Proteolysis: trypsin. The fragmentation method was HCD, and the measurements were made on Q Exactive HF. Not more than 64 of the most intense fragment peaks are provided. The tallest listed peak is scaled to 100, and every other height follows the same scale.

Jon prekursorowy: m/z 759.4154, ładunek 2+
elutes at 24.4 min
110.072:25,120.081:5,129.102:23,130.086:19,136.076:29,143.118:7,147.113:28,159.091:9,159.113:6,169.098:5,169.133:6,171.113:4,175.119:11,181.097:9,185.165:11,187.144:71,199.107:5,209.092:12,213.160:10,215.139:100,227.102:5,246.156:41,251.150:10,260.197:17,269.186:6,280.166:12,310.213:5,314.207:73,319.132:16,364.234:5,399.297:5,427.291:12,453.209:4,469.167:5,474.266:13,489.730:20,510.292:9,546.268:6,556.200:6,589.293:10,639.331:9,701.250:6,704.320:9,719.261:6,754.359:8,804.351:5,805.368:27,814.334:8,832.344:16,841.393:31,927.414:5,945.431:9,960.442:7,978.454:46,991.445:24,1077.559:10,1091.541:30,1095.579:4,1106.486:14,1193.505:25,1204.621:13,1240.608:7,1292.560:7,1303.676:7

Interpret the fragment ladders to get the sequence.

From precursor m/z 759.4154 and charge 2+, the neutral mass comes to 1516.816 Da.

y ladder, starting at 19.018 for water plus a proton, read from the C-terminus:
y1 147.113: +128.095 = K
y2 260.197: +113.084 = L/I
y4 510.292: +250.095 = a gap that could be S + Y
y5 639.331: +129.039 = E
y6 754.359: +115.028 = D
y7 841.393: +87.034 = S
y8 978.454: +137.061 = H
y9 1091.541: +113.087 = L/I
y10 1204.621: +113.080 = L/I
y11 1303.676: +99.055 = V
MH+ exceeds the last y ion by 214.15, corresponding to a gap that could be L/I + T

b series, read from the N-terminus, starting from a proton (1.007):
b2 215.139: +214.132 = a gap that could be L/I + T
b3 314.207: +99.068 = V
b4 427.291: +113.084 = L/I
b? 1095.579: +668.288 = a gap, left open
Step from the last b ion to MH+ less water: 404.23 = a gap, left open

Given the precursor mass, the b ion at 1095.579 and the y ion at 510.292 break bonds that are 87.04 apart: S
Given the precursor mass, the b ion at 1095.579 and the y ion at 260.197 break bonds that are 163.05 apart: Y

The steps fix {214.132}VLLHSDESYLK, where a mass stands for residues that they leave open. L is written for L/I.

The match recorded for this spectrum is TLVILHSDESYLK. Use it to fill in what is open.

214.132: TL, 214.132 by calculation
Calculated mass 1516.814 Da; observed 1516.816 Da.

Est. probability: 99%
Fragment matches: y1 (147.113) | y2 (260.197) | y4 (510.292) | y5 (639.331) | y6 (754.359) | y7 (841.393) | y8 (978.454) | y8^2 (489.730) | y9 (1091.541) | y9^2 (546.268) | y10 (1204.621) | y11 (1303.676) | b2 (215.139) | b3 (314.207) | b4 (427.291) | b10 (1095.579) | y1-H2O (129.102) | y1-NH3 (130.086) | y8-H2O (960.442) | b10-H2O (1077.559) | b11-H2O (1240.608) | a2 (187.144) | a4 (399.297) | internal-LV-CO (185.165) | internal-LV (213.160) | internal-LH (251.150) | internal-ILH (364.234) | internal-LHSD (453.209) | internal-HSDE (469.167) | immonium H (110.072) | immonium Y (136.076)